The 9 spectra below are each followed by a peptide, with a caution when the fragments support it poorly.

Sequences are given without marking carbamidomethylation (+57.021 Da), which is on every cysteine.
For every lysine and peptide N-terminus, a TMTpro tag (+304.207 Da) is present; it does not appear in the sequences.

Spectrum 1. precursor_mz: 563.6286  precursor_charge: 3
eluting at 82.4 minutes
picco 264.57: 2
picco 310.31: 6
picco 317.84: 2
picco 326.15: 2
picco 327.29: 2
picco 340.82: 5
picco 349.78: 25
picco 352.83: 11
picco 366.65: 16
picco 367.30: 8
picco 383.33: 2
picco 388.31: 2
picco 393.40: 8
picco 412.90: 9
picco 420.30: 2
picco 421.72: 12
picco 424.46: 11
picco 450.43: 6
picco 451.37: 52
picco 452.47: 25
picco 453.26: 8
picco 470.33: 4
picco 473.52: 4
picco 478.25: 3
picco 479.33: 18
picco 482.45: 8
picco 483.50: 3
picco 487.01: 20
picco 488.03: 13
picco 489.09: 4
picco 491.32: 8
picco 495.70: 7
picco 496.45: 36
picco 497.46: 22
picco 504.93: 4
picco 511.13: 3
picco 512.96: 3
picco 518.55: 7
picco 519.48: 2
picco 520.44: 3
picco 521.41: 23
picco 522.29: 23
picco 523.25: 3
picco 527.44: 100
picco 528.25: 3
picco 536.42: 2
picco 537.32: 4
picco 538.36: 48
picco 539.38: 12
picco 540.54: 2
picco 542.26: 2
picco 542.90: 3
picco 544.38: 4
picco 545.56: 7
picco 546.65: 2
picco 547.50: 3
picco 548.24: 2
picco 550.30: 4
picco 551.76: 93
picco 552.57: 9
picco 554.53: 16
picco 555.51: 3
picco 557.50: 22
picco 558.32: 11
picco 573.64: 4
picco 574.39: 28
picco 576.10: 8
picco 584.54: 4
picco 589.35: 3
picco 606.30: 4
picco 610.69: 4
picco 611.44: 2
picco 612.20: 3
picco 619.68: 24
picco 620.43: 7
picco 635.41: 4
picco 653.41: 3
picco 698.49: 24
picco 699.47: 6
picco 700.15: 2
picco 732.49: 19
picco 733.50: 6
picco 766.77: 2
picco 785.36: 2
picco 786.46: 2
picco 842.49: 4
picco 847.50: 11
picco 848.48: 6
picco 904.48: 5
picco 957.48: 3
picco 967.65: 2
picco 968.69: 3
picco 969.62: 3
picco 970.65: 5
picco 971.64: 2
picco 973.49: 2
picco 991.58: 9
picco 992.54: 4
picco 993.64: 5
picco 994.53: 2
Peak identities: y1 +K 451.37; y2 +S 538.36; y3 +C 698.49; y3^2 349.78; y5 +GS 842.49; y5^2 421.72; y6 +N[Deamidated] 957.48; y6^2 479.33; b4 732.49; b5 +N[Deamidated] 847.50; b5^2 424.46; b6 +G 904.48; b7 +S 991.58; b7^2 496.45; y2-H2O 520.44; y2-NH3 521.41; y5-H2O^2 412.90; y2+i 539.38; y3+i 699.47; b4+i 733.50; b5+i 848.48; b7+i 992.54
Proposed sequence: GCPLN[Deamidated]GSCSK
Chance of being right: 0.90
Elemental formula: C57[13C]14H119N15[15N]4O23S2
Share of listed intensity explained: 34%
Bond coverage: 6 of 9
Stretches of unproven order: G1-L4

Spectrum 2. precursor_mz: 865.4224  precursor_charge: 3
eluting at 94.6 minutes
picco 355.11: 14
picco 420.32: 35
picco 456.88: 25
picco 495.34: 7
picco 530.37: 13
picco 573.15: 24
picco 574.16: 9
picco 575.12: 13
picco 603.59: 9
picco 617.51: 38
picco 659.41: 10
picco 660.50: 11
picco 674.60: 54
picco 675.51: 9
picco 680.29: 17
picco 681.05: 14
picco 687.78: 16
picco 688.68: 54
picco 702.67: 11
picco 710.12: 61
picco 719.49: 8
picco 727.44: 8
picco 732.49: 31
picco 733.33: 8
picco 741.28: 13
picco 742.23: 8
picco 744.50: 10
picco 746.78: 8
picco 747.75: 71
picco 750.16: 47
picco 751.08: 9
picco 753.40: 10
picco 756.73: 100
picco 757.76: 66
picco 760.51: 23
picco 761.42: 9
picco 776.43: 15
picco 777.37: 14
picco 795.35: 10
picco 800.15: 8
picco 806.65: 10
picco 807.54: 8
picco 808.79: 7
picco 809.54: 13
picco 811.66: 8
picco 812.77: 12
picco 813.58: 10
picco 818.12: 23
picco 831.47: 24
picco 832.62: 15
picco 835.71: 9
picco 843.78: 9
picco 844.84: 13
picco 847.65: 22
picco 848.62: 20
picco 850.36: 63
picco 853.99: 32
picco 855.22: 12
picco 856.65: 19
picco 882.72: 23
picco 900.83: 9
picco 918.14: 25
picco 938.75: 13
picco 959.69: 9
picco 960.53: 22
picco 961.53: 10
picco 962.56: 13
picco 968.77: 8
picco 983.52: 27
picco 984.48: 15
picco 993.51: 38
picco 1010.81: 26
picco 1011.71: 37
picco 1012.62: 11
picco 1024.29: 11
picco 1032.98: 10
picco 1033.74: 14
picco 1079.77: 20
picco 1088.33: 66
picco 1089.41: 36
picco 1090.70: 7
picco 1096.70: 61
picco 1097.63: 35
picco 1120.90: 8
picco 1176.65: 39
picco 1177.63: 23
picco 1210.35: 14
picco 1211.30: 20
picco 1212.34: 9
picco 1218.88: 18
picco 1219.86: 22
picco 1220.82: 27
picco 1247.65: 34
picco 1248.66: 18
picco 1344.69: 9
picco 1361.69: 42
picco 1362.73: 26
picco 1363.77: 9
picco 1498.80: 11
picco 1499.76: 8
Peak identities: y4 530.37; y5 +E 659.41; y6 +T 760.51; y7 +A 831.47; y8 +E 960.53; y10 +SE 1176.65; y11 +A 1247.65; y12 +N 1361.69; y13 +H 1498.80; y13^2 750.16; y14^2 +L 806.65; y20^2 1088.33; b1 +N[Deamidated] 420.32; b4 +GSY 727.44; b7 +QGA 983.52; b8 +L 1096.70; b9^2 +H 617.51; b10^2 +N 674.60; b11^2 +A 710.12; b12^2 +S 753.40; b13^2 +E 818.12; b14^2 +E 882.72; b15^2 +A 918.14; b16^2 +T 968.77; b17^2 +E 1032.98; y12-NH3 1344.69; b12-H2O^2 744.50; b16-H2O^2 959.69; y6+i 761.42; y7+i 832.62; y8+i 961.53; b7+i 984.48; b8+i 1097.63; y10+i 1177.63; y11+i 1248.66; y12+i 1362.73; y13+i 1499.76
Proposed sequence: N[Deamidated]GSYQGALHNASEEATEQNIR
Chance of being right: 0.98
Elemental formula: C101[13C]7H169N31[15N]2O41
Share of listed intensity explained: 43%
Bond coverage: 13 of 20
Stretches of unproven order: G2-Y4, Q5-A7, Q18-R21

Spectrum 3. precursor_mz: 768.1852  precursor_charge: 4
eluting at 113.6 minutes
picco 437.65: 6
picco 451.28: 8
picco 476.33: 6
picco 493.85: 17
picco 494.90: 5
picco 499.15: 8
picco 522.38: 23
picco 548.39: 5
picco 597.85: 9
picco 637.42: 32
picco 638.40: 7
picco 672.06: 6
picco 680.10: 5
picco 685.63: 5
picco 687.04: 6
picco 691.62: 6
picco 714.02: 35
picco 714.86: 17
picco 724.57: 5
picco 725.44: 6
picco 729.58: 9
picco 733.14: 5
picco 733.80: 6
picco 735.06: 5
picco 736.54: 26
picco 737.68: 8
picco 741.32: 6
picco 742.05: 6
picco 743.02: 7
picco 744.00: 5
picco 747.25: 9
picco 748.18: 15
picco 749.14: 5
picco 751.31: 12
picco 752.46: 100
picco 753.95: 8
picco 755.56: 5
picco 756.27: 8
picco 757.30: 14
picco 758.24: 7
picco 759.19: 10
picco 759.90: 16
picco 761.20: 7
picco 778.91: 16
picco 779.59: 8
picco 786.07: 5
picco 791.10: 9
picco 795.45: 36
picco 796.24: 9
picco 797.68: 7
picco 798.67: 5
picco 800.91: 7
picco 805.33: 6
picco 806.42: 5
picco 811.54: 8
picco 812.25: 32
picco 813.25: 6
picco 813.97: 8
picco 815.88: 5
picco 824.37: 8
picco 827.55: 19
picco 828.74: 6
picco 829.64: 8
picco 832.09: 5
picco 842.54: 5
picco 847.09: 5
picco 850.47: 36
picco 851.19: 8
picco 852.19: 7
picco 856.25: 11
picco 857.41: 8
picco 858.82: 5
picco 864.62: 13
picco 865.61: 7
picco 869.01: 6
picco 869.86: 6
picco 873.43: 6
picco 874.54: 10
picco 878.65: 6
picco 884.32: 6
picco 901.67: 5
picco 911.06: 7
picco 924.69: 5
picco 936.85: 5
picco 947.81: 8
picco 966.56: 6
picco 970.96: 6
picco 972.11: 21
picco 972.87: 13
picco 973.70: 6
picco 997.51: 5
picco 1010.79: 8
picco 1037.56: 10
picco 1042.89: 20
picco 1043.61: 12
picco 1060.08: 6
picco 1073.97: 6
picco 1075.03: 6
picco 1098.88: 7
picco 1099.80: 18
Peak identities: y1 +K 451.28; y2 +A 522.38; y3 +N[Deamidated] 637.42; y4 +V 736.54; y6^2 +LH 493.85; y18^3 729.58; b7^2 714.02; b10^2 +IST 864.62; b14^2 1042.89; b17^3 +LHV 812.25; b18^3 +N[Deamidated] 850.47; y3+i 638.40; y4+i 737.68
Proposed sequence: M[Oxidation]KLPQFGISTPGSDLHVN[Deamidated]AK
Chance of being right: 0.95
Elemental formula: C119[13C]21H228N28[15N]6O39S
Share of listed intensity explained: 25%
Bond coverage: 8 of 19
Stretches of unproven order: M1-K2, L3-G7, I8-T10, P11-D14, L15-H16

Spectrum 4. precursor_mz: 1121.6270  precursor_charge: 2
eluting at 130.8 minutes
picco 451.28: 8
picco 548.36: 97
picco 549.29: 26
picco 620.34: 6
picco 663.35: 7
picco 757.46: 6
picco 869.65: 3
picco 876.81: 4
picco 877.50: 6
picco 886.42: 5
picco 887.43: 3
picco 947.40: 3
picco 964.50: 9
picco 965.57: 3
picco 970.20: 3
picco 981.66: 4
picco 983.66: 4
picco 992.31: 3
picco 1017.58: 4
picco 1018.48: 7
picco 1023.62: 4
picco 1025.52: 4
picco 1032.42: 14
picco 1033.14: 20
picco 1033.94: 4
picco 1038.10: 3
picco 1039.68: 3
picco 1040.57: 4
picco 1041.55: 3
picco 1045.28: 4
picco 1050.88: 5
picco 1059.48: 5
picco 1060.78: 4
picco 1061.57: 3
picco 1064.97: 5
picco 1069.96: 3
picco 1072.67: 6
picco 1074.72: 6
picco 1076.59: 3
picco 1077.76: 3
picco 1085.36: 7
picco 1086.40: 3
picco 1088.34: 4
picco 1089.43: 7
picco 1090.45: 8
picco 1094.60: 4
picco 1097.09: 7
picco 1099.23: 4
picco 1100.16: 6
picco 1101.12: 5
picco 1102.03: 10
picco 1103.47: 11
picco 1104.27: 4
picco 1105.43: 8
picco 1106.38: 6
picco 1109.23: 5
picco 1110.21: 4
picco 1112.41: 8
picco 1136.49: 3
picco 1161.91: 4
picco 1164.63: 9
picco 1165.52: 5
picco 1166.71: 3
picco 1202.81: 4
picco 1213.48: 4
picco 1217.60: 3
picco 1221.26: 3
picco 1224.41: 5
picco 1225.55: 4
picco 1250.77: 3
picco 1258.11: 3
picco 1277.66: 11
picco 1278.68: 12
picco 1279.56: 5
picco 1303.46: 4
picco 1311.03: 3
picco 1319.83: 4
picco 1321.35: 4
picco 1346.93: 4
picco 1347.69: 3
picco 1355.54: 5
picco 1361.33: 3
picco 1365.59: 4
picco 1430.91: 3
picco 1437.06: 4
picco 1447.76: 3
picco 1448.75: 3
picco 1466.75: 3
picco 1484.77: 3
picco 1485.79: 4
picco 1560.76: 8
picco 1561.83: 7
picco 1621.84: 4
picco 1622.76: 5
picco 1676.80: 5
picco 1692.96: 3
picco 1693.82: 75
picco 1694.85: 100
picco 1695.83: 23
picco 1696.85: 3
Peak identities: y1 +K 451.28; y2 +P 548.36; y3 +D 663.35; y5 +TL 877.50; y6 +S 964.50; y10 1484.77; y11 +H 1621.84; b3 +TTI 620.34; b4 +H 757.46; b5 +E 886.42; b6 +M 1017.58; b7 +F 1164.63; b8 +L 1277.66; b12 1693.82; y10-H2O 1466.75; b10-H2O 1447.76; b11-H2O 1560.76; y2+i 549.29; b5+i 887.43; y6+i 965.57; b7+i 1165.52; y10+i 1485.79; b11-H2O+i 1561.83; y11+i 1622.76
Proposed sequence: TTIHEMFLSTLDPK selected as M+1
Chance of being right: 0.99
Elemental formula: C89[13C]14H167N19[15N]4O29S
Share of listed intensity explained: 40%
Bond coverage: 10 of 13
Stretches of unproven order: T1-I3, T10-L11

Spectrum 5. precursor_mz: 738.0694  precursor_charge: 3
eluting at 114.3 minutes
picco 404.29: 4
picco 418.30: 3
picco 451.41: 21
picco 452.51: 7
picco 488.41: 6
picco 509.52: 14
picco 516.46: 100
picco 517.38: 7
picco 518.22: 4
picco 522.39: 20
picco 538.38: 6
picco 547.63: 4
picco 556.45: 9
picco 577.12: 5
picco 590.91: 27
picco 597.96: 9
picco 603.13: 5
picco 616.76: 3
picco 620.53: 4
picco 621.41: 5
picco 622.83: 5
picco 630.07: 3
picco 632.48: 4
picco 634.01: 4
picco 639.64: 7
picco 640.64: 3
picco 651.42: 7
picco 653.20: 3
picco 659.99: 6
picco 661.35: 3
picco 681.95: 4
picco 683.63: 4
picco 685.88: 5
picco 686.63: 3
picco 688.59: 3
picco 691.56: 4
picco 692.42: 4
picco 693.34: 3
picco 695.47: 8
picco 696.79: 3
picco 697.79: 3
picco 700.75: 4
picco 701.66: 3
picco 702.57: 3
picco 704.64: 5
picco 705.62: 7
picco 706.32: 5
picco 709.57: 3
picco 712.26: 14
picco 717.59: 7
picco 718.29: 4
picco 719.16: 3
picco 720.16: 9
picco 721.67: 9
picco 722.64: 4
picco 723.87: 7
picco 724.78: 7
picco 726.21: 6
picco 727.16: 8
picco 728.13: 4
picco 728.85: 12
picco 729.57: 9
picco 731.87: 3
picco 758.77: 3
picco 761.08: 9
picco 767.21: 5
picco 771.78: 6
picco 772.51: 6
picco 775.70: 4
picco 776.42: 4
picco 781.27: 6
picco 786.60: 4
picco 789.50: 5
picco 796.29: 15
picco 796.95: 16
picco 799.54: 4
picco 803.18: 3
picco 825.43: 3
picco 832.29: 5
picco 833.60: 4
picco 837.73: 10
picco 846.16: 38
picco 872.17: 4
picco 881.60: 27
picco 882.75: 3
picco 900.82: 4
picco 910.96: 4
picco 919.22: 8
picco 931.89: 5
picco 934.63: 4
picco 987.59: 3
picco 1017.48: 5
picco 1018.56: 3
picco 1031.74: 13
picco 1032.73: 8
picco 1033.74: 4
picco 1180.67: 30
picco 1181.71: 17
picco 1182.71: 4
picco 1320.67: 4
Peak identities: y1 +K 451.41; y2 +S 538.38; y3 +L 651.42; y6 +PSV 934.63; y7 +P 1031.74; y7^2 516.46; y8^2 +Y 597.96; y10^2 +ML 720.16; b6 1017.48; b6^2 509.52; b7 +Y 1180.67; b7^2 590.91; y5 or b12^2 837.73; y1+i 452.51; b6+i 1018.56; y7+i 1032.73; b7+i 1181.71
Proposed sequence: SHEDMLYPPSVLSK selected as M+1
Chance of being right: 0.99
Elemental formula: C87[13C]14H161N19[15N]4O29S
Share of listed intensity explained: 37%
Bond coverage: 7 of 13
Stretches of unproven order: S1-D4, M5-L6, P9-V11

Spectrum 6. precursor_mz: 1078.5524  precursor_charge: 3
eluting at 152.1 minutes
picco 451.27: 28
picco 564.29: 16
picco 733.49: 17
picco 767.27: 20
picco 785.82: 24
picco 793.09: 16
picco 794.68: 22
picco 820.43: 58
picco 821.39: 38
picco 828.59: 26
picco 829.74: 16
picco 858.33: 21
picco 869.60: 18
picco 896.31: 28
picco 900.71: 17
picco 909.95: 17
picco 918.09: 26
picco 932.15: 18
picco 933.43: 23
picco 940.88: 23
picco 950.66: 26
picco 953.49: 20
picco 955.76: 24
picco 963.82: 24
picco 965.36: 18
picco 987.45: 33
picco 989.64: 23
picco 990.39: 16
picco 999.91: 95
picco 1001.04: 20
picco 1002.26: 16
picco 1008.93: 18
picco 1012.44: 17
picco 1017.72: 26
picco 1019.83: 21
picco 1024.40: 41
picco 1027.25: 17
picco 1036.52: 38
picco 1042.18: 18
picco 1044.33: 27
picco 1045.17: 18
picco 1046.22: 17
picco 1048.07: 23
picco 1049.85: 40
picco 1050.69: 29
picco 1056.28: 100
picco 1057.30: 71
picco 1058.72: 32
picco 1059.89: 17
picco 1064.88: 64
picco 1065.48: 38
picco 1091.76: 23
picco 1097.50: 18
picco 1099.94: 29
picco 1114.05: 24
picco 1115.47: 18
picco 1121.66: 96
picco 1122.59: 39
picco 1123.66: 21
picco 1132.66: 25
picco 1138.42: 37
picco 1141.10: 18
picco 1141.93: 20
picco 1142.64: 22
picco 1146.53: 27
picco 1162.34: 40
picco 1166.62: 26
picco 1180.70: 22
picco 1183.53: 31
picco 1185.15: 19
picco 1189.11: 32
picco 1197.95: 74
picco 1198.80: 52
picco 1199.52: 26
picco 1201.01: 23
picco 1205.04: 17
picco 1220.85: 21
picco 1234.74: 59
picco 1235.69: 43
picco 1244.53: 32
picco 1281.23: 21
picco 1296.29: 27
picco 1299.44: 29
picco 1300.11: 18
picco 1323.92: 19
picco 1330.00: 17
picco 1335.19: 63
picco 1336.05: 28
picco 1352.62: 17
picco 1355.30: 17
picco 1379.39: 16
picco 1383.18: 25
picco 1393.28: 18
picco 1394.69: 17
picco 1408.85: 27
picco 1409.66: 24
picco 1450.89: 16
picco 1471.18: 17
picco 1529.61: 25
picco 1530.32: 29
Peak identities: y4 564.29; y7 +GQA 820.43; y8 +I 933.43; y10 +ST 1121.66; y11 +I 1234.74; y17^2 909.95; b11^2 793.09; b12^2 +A 828.59; b14^2 +Q[Deamidated]D 950.66; b15^2 +V 999.91; b22^2 1335.19; b23^2 +F 1408.85; y7+i 821.39; y10+i 1122.59
Proposed sequence: ACHILECPEGLAQ[Deamidated]DVISTIGQAFELR selected as M+1
Chance of being right: 0.60

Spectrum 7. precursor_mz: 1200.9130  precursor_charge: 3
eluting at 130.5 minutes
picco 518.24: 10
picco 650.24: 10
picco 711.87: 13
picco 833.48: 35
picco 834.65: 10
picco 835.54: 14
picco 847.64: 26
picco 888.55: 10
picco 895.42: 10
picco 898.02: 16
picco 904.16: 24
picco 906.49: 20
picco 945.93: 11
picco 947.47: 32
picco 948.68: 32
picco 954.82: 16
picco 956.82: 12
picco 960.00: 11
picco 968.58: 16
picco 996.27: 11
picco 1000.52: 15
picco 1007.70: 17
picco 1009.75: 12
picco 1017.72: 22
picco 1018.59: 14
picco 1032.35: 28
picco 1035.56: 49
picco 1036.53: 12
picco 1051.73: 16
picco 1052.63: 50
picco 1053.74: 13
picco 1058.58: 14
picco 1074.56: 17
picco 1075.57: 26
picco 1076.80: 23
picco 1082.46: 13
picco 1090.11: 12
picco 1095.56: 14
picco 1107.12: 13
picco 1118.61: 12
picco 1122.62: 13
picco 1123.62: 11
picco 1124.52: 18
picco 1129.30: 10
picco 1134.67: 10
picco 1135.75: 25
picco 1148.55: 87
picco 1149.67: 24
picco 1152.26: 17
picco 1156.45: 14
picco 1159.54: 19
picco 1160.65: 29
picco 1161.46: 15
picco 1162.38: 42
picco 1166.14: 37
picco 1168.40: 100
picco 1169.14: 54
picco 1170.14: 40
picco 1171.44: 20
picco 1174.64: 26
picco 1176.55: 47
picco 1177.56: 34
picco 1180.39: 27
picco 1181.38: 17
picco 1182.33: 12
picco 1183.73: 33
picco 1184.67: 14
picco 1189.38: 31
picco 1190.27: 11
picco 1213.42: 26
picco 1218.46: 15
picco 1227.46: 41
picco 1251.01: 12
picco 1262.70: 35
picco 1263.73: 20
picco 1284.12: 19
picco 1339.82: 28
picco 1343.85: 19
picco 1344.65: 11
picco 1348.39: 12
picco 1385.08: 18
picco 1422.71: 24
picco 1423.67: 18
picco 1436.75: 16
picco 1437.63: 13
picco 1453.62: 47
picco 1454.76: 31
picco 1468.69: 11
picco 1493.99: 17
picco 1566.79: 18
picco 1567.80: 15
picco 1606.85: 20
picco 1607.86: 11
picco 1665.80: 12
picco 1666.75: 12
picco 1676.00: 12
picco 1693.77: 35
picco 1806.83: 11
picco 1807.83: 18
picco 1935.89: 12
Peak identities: y4 518.24; y7 +SNN 833.48; y8 +N 947.47; y9 +Q 1075.57; y10 +T 1176.55; y12 +NY 1453.62; y13 +I 1566.79; y14 +V 1665.80; y15^2 +E 898.02; y16^2 +I 954.82; y19^2 +N[Deamidated]GV 1090.11; y21^2 +NC 1227.46; y23^2 +EI 1348.39; b3 +DTE 650.24; b6 +GGA 835.54; b7 +A 906.49; b8 +E 1035.56; b9 +I 1148.55; b10 +N 1262.70; b11 +C 1422.71; b14 +N[Deamidated]GV 1693.77; b15 +I 1806.83; b15^2 904.16; b16 +E 1935.89; b16^2 968.58; b18^2 +VI 1074.56; b20^2 +NY 1213.42; b27^2 1606.85; y9-NH3 1058.58; y10-NH3 1159.54; y12-NH3 1436.75; y11 or y23-NH3^2 1339.82; y7+i 834.65; b8+i 1036.53; b9+i 1149.67; y10+i 1177.56; b11+i 1423.67; y12-NH3+i 1437.63; y12+i 1454.76; y13+i 1567.80; y14+i 1666.75
Proposed sequence: DTEGGAAEINCN[Deamidated]GVIEVINYTQNSNNETLR
Chance of being right: 0.95
Elemental formula: C142[13C]7H239N41[15N]2O58S
Share of listed intensity explained: 45%
Bond coverage: 18 of 29
Stretches of unproven order: D1-E3, G4-A6, N12-V14, N19-Y20, S24-N26, T28-R30

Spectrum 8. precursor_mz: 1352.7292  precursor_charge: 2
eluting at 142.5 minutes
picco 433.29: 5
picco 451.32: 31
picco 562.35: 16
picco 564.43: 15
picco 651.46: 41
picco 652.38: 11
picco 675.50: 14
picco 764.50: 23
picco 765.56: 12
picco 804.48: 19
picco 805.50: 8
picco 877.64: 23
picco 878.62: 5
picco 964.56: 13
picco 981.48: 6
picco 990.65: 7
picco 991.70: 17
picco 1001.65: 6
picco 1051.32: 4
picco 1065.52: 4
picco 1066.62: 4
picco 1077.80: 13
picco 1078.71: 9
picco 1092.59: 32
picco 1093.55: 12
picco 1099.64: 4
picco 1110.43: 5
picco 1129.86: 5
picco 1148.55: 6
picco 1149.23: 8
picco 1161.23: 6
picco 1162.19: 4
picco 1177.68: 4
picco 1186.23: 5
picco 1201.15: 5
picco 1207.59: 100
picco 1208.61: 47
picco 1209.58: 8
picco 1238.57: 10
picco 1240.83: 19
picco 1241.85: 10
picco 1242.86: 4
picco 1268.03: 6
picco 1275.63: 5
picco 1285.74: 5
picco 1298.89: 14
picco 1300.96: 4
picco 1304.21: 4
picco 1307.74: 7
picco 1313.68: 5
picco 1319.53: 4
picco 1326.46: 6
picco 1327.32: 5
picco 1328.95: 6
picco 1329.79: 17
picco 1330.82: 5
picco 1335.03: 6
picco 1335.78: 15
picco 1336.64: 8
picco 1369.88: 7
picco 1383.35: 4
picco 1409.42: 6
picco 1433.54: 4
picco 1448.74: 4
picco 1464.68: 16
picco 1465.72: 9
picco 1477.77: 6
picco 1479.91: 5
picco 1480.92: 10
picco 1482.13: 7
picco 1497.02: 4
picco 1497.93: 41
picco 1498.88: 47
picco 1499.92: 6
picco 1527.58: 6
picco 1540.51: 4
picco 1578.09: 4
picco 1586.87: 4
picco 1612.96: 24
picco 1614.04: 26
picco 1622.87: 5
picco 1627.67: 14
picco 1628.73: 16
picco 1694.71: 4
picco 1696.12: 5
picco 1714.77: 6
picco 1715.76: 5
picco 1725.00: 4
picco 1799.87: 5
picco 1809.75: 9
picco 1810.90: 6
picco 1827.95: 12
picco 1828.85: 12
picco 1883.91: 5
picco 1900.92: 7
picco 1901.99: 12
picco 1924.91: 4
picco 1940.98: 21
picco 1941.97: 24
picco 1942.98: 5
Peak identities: y1 +K 451.32; y2 +I 564.43; y3 +S 651.46; y4 +L 764.50; y5 +L 877.64; y6 +L 990.65; y7 +S 1077.80; y8 +Y 1240.83; y9 +E 1369.88; y10 +Q 1497.93; y11 +N[Deamidated] 1612.96; b1 +Q 433.29; b2 +E 562.35; b3 +I 675.50; b4 +E 804.48; b5 +C 964.56; b6 +Q 1092.59; b7 +N[Deamidated] 1207.59; b8 +Q 1335.78; b9 +E 1464.68; b10 +Y 1627.67; b11 +S 1714.77; b12 +L 1827.95; b13 +L 1940.98; y10-H2O 1479.91; y10-NH3 1480.92; a8 1307.74; a12 1799.87; y3+i 652.38; y4+i 765.56; b4+i 805.50; y5+i 878.62; y7+i 1078.71; b6+i 1093.55; b7+i 1208.61; y8+i 1241.85; b8+i 1336.64; b9+i 1465.72; y10+i 1498.88; y11+i 1614.04; b10+i 1628.73; b11+i 1715.76; b12+i 1828.85; b13+i 1941.97
Proposed sequence: QEIECQN[Deamidated]QEYSLLLSIK
Chance of being right: 0.98
Elemental formula: C106[13C]14H196N24[15N]4O39S
Share of listed intensity explained: 71%
Bond coverage: 16 of 16
Stretches of unproven order: none

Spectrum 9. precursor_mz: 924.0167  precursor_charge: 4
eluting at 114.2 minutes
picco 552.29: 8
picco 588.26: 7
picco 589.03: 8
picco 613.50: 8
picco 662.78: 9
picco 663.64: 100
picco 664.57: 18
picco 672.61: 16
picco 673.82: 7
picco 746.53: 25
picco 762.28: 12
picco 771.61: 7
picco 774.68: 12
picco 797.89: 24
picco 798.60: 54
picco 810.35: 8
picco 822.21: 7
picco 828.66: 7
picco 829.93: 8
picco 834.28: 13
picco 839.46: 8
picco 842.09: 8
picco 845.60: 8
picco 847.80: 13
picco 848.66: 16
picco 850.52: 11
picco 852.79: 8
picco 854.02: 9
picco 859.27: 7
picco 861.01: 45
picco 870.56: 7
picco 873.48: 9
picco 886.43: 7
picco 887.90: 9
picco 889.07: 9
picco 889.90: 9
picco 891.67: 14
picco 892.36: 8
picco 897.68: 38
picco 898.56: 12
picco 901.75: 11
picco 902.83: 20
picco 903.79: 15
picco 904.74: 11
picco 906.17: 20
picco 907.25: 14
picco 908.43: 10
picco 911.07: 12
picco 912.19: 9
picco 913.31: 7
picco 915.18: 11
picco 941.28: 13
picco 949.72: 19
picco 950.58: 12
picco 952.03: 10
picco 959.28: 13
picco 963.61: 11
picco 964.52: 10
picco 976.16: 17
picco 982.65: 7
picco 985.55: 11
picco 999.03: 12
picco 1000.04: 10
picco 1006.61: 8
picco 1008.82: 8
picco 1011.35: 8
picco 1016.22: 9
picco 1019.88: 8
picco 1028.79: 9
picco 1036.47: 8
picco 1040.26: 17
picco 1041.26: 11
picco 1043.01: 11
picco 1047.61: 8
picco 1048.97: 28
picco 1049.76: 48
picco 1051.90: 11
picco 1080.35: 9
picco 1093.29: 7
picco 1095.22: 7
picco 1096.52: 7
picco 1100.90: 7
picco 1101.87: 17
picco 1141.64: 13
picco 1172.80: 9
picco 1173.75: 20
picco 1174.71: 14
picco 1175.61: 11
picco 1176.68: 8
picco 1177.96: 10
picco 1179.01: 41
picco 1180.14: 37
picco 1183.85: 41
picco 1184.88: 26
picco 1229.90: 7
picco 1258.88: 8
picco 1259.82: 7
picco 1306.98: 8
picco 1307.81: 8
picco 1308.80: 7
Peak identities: y2 +TK 552.29; y6^2 663.64; y11^2 906.17; y12^2 +S 949.72; y13^2 +V 999.03; y18^2 1258.88; b2 +KL 850.52; b5^2 +PNN[Deamidated] 589.03; b8^2 +PAF 746.53; b10^2 +GF 848.66; b14^2 1049.76; b17^2 +PGD 1183.85
Proposed sequence: KLPNN[Deamidated]PAFGFVSSEPGDPEKDTK selected as M+1
Chance of being right: 0.40
Alternatives: KLPN[Deamidated]NPAFGFVSSEPGDPEKDTK selected as M+1, 0.35; KLPNNPAFGFVSSEPGDPEKDTK selected as M+2, 0.20
Deamidation and a 13C precursor both add about 1 Da.

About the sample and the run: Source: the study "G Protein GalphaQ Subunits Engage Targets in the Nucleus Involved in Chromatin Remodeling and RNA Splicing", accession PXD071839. The material is from Homo sapiens. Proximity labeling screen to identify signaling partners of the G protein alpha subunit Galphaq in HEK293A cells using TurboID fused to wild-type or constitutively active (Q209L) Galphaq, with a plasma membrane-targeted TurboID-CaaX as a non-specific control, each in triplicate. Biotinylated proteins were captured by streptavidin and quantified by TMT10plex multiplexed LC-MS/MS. Conditions of this sample: strain: HEK293A; material: cells; extract: streptavidin pulldown of biotinylated proteins; multiplexed conditions: Galphaq(Q209L)-TurboID, Galphaq(wild type)-TurboID, TurboID-CaaX control. Digestion was done with trypsin. Precursors were fragmented using CID; instrument: Orbitrap Fusion. Fragment tolerance: 0.5 m/z.